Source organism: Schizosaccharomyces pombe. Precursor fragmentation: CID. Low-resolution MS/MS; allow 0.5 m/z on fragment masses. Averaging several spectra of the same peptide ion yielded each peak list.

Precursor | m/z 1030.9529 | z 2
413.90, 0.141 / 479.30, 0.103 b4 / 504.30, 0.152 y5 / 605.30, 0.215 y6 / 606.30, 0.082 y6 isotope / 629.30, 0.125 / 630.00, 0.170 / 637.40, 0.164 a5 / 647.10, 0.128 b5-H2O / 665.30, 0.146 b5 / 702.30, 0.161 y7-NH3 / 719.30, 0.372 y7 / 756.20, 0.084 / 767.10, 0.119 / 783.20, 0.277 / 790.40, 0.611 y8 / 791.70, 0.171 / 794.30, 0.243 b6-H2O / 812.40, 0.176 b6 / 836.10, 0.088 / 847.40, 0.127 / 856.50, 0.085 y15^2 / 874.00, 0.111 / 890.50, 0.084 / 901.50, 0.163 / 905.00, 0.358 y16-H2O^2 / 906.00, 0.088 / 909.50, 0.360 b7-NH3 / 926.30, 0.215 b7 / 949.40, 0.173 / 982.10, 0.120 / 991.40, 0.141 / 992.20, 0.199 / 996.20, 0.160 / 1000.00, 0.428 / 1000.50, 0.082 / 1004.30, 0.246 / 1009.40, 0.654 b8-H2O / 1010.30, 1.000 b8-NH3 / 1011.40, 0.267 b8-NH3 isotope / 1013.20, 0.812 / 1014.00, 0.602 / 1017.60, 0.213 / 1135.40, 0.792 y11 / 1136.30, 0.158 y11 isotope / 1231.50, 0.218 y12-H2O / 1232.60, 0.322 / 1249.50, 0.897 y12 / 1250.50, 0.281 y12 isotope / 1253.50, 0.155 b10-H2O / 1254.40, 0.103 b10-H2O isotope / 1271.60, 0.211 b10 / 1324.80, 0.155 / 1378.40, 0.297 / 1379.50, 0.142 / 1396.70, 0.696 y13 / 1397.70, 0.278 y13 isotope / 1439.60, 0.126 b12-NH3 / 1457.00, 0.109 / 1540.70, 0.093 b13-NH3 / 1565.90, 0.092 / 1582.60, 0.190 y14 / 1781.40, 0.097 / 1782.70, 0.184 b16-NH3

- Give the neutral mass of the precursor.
  The expression (m/z − 1.00728) × 2 evaluates to 2059.891 Da.

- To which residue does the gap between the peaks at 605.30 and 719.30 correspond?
  A gap of 114.00 fits asparagine (N), residue mass 114.04.

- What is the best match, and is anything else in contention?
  {"SFDEWFNTPFANTGGQDK": "almost certain, 99%"}

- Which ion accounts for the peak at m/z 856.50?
  m/z 856.50 is y15^2: the last 15 residues (EWFNTPFANTGGQDK), charge 2+.

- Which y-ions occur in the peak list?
  y5, y6, y7, y8, y11, y12, y13, y14 and y15.

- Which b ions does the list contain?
  b4, b5, b6, b7 and b10.

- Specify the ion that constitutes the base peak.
  For m/z 1010.30, the assignment is b8-NH3: the first 8 residues (SFDEWFNT), charge 1+ after loss of ammonia.